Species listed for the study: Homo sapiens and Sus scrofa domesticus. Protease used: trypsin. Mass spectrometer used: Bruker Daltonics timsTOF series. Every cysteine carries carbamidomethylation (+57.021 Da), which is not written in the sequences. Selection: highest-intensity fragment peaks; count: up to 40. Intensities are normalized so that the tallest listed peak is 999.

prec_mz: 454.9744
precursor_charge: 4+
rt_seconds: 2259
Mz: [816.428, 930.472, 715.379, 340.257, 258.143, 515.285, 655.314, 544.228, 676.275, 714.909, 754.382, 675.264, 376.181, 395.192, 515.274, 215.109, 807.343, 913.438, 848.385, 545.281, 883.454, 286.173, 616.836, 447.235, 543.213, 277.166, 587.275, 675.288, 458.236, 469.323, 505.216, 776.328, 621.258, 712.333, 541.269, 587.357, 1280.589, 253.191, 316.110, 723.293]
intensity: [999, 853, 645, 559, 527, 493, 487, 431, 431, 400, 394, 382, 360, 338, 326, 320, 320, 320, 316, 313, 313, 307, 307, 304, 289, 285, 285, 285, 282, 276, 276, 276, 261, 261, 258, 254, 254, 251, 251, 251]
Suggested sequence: MLDAEDIVNTARPDEK (90%)
Modifications: none
Precursor mass error: +0.7 ppm
Matched intensity: 24%
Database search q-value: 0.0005
Residues the ladder does not order: M1-D6, A11-K16
Peak annotations: y9++ (515.274) | b6 (675.264) | y6 (715.379) | y7 (816.428) | y8-NH3 (913.438) | y8 (930.472)